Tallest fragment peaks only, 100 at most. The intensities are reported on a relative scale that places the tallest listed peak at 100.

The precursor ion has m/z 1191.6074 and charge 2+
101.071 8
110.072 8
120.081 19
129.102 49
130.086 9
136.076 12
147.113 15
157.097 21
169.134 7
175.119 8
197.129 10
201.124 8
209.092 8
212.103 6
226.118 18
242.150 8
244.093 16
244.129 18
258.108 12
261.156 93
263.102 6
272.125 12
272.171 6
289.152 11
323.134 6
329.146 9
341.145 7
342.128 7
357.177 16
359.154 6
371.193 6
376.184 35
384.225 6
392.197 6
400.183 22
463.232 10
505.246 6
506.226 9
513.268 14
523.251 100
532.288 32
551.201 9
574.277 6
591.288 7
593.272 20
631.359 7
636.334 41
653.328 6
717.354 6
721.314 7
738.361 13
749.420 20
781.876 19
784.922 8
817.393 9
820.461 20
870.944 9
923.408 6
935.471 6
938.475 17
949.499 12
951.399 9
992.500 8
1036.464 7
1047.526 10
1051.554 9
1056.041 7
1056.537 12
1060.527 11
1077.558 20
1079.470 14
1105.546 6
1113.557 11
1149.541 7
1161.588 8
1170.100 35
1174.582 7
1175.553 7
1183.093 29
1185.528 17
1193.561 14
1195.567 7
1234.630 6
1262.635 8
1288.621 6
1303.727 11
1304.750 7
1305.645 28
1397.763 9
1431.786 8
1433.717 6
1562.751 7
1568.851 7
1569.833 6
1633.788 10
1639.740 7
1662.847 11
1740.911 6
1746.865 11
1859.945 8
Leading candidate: (+43.01)-IDQLEGDHQLIQEALIFDNK
Certainty: confident
Modifications: carbamylation on the N-terminus
Precursor mass error: +5.9 ppm
Bonds covered: 17 of 19
From protein: Alpha-actinin-1 (ACTN1, P12814)
Location: 685-704
Organism: Homo sapiens
Measured neutral mass: 2381.200 Da
Order taken from the database: G6-D7
Annotated peaks: {"y1 +K": 147.113, "y2 +N": 261.156, "y3 +D": 376.184, "y4 +F": 523.251, "y5 +I": 636.334, "y6 +L": 749.420, "y7 +A": 820.461, "y8 +E": 949.499, "y9 +Q": 1077.558, "y11 +LI": 1303.727, "y12 +Q": 1431.786, "y13 +H": 1568.851, "y13^2": 784.922, "y15^2 +GD": 870.944, "y16^2 +E": 935.471, "y18^2 +QL": 1056.041, "y19^2 +D": 1113.557, "b1 +(+43.01)-I": 157.097, "b2 +D": 272.125, "b3 +Q": 400.183, "b4 +L": 513.268, "b9": 1079.470, "b11 +LI": 1305.645, "b11^2": 653.328, "b12 +Q": 1433.717, "b12^2": 717.354, "b13 +E": 1562.751, "b13^2": 781.876, "b14 +A": 1633.788, "b14^2": 817.393, "b15 +L": 1746.865, "b16 +I": 1859.945, "y1-17": 130.086, "y3-17": 359.154, "y4-18": 505.246, "y4-17": 506.226, "y9-17": 1060.527, "y18-17^2": 1047.526, "b11-17": 1288.621, "a1": 129.102, "a2": 244.129, "parent-17^2": 1183.093, "QL internal": 242.150, "DQ internal": 244.093, "QE internal": 258.108, "FD internal": 263.102, "QEA internal": 329.146, "DQL internal": 357.177, "QLE internal": 371.193, "Q immonium": 101.071, "H immonium": 110.072, "F immonium": 120.081, "y18^2+i": 1056.537}

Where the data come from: The origin of the sample is Homo sapiens. Peptides were produced with trypsin as the protease. Frag. method: HCD.